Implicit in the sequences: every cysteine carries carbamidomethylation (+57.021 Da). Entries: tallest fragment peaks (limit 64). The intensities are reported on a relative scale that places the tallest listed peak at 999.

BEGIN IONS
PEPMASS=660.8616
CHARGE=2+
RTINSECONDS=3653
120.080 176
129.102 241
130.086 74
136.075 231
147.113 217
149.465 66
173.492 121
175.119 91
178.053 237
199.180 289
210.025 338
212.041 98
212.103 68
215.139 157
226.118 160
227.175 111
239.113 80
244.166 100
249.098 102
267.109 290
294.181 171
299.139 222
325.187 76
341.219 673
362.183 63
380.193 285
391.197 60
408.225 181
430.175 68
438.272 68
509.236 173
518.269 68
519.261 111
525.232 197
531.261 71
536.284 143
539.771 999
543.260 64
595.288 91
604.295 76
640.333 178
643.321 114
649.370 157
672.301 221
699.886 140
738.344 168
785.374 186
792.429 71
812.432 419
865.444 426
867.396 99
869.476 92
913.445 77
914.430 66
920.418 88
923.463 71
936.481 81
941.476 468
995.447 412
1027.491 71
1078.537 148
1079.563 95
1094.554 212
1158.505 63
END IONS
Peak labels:
147.113 → y1
244.166 → y2
341.219 → y3
640.333 → y6
865.444 → y8
936.481 → y9
519.261 → y10(2+)
1094.554 → y11
227.175 → b2
129.102 → y1-18
130.086 → y1-17
438.272 → b5-18
199.180 → a2
525.232 → internal PQPSD
Sequences that fit: {"LLGTAPQPSDPPK": 0.99}
Modified residues: none | Elemental formula: C59H97N15O19 | Monoisotopic mass: 1319.7085 Da | Precursor mass error: +0.1 ppm | Matched intensity: 27% | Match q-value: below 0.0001 | Source protein: Death domain-associated protein 6 (Daxx, Q3UKR0) | Neutral mass: 1319.709 Da | Stretches of unproven order: P6-Q7, P8-D10

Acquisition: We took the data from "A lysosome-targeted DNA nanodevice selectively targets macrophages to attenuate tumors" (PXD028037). Species: Mus musculus. Protease: trypsin. How were the spectra acquired? On Orbitrap Fusion Lumos, using HCD.